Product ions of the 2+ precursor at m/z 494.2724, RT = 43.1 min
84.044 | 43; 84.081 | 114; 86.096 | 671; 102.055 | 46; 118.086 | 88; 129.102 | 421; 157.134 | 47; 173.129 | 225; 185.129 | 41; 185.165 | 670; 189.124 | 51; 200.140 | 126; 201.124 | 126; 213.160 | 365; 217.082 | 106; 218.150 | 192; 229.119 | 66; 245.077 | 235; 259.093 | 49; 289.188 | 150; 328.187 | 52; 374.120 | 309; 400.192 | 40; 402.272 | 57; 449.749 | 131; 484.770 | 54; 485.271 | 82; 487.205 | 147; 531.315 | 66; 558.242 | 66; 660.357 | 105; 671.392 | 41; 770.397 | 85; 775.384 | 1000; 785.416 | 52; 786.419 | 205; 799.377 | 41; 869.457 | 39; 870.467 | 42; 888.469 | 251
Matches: {"VLDEEIAKA": "99%"}
Mods: none
Calculated mass: 986.5284 Da
Intensity explained: 80%
Bonds covered: 8 of 8
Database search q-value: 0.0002
Protein's organism: Homo sapiens
Neutral mass: 986.530 Da
Order not fixed by the main ion series: none
Ions assigned:
immonium E-H2O	84.044
immonium K-NH3	84.081
immonium L/I	86.096
immonium E	102.055
int. IA-CO	157.134
int. IA	185.129
a2	185.165
y2-H2O	200.140
y2-NH3	201.124
b2	213.160
int. DE-CO	217.082
y2	218.150
int. LD	229.119
int. DE	245.077
int. EE	259.093
y3	289.188
b3	328.187
int. DEE	374.120
y4	402.272
b8²⁺	449.749
p-H2O²⁺	485.271
int. LDEE	487.205
y5	531.315
y6	660.357
b7	770.397
y7	775.384
y8-H2O	870.467
y8	888.469

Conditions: The sample derives from Homo sapiens. A protease was not used on the sample before the peptides were measured. The peptide ions were fragmented by HCD; the mass spectrometer was Orbitrap Fusion.